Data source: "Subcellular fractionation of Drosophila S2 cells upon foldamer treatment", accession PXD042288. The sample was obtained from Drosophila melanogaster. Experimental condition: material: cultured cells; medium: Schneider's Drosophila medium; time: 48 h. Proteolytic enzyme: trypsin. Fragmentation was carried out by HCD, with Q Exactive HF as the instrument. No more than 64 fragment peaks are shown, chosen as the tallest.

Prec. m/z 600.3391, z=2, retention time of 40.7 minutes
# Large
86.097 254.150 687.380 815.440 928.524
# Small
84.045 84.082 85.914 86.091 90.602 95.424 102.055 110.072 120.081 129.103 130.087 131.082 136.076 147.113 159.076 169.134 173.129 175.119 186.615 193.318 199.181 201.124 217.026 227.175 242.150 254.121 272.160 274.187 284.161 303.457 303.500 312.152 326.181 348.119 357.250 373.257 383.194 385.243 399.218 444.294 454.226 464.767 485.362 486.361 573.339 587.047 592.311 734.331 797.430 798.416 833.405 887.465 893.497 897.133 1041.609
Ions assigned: y1 +R 175.119; y2 +V 274.187; y3 +V 373.257; y4 +A 444.294; y5 +E 573.339; y6 +N 687.380; y7 +Q 815.440; y8 +L 928.524; y8 2+ 464.767; y9 +L 1041.609; b2 +AS 159.076; b3 +L 272.160; b4 +L 385.243; y7-H2O 797.430; y7-NH3 798.416; y7-H2O 2+ 399.218; b3-H2O 254.150; a2 131.082; a4 357.250; int SL-CO 173.129; int LL-CO 199.181; int SL 201.124; int LL 227.175; int LQ 242.150; E-H2O immonium 84.045; L/I immonium 86.097; E immonium 102.055
Shortlist:
* ASLLQNEAVVR [almost certain, 99%]
Modified residues: none; Error: -2.8 ppm; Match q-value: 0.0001; From protein: type I protein arginine methyltransferase (Art3, Q9VFB3); Protein positions: 233-243; Stretches of unproven order: A1-S2